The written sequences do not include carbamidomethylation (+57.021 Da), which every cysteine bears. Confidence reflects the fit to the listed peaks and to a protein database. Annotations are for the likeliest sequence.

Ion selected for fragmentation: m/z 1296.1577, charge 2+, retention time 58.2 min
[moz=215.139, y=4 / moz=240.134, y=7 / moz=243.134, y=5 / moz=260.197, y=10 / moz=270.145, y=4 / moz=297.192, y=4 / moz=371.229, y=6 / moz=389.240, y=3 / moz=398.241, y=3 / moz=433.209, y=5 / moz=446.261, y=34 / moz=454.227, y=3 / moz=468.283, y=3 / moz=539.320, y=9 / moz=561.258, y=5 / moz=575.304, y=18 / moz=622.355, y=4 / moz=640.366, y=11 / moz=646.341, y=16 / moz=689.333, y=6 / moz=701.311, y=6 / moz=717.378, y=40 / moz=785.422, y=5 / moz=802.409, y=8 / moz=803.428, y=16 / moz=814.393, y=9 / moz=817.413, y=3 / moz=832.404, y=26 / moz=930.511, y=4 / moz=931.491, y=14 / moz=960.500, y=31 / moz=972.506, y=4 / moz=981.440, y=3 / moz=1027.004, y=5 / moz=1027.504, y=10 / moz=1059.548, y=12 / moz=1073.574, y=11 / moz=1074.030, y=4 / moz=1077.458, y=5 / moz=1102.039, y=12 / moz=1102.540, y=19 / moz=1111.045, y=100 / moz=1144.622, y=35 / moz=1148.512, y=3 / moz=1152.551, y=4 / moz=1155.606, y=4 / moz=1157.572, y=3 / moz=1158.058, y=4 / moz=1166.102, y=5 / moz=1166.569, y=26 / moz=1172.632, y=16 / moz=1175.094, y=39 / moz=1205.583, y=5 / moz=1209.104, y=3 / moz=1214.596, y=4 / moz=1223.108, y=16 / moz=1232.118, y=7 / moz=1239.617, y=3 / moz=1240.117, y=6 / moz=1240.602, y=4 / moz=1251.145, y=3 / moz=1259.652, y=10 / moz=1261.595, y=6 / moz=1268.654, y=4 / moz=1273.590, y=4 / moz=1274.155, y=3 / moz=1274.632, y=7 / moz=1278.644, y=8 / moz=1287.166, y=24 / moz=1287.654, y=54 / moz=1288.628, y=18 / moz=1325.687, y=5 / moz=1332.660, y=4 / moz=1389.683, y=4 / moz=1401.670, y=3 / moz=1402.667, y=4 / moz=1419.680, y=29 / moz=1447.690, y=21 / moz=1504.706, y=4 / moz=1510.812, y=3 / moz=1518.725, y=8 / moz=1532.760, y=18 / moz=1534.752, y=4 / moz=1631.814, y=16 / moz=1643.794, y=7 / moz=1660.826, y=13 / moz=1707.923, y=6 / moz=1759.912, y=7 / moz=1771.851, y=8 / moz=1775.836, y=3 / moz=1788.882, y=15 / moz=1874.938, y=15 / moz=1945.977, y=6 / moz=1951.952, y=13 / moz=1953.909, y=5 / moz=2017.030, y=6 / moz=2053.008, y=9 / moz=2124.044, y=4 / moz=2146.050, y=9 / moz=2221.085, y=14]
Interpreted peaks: 260.197 is y2 +LK; 389.240 is y3 +E; 446.261 is y4 +G; 575.304 is y5 +E; 646.341 is y6 +A; 717.378 is y7 +A; 832.404 is y8 +D; 960.500 is y9 +K; 1073.574 is y10 +I; 1144.622 is y11 +A; 1259.652 is y12 +D; 1419.680 is y13 +C; 1532.760 is y14 +I; 1660.826 is y15 +Q; 1788.882 is y16 +Q; 1951.952 is y17 +Y; 2053.008 is y18 +T; 1027.004 is y18++; 2124.044 is y19 +A; 2221.085 is y20 +P; 1111.045 is y20++; 1175.094 is y21++ +K; 1239.617 is y22++ +E; 243.134 is b2 +LE; 371.229 is b3 +K; 468.283 is b4 +P; 539.320 is b5 +A; 640.366 is b6 +T; 803.428 is b7 +Y; 931.491 is b8 +Q; 1059.548 is b9 +Q; 1172.632 is b10 +I; 1332.660 is b11 +C; 1447.690 is b12 +D; 1518.725 is b13 +A; 1631.814 is b14 +I; 1759.912 is b15 +K; 1874.938 is b16 +D; 1945.977 is b17 +A; 2146.050 is b19 +AE; 1102.039 is b20++ +G; 1166.569 is b21++ +E; 1223.108 is b22++ +L; 814.393 is y8-H2O; 1401.670 is y13-H2O; 1402.667 is y13-NH3; 1643.794 is y15-NH3; 1771.851 is y16-NH3; 1102.540 is y20-NH3++; 622.355 is b6-H2O; 785.422 is b7-H2O; 1155.606 is b10-NH3; 1158.058 is b21-NH3++; 1214.596 is b22-NH3++; 215.139 is a2; 1287.654 is parent-NH3++; 270.145 is internal-PAT; 297.192 is internal-KPA; 398.241 is internal-KPAT; 433.209 is internal-PATY; 689.333 is internal-PATYQQ; 1027.504 is y18++ isotope; 1240.117 is y22++ isotope; 1240.602 is y22++ 2nd isotope
Match: LEKPATYQQICDAIKDAAEGELK
Match probability: 0.99
PTMs: only the fixed ones
Mass error: +2.3 ppm
Matched intensity: 82%
Cleavages seen: 22 of 22
Taxon: Photorhabdus laumondii
Neutral mass: 2590.301 Da

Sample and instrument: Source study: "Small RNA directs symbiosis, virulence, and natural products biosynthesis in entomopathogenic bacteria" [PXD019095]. Species of origin: Photorhabdus laumondii. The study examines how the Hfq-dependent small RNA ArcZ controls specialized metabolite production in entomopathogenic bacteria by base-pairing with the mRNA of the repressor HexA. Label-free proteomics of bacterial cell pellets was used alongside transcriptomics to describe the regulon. The digesting enzyme was trypsin. What were the spectra measured on? Q Exactive.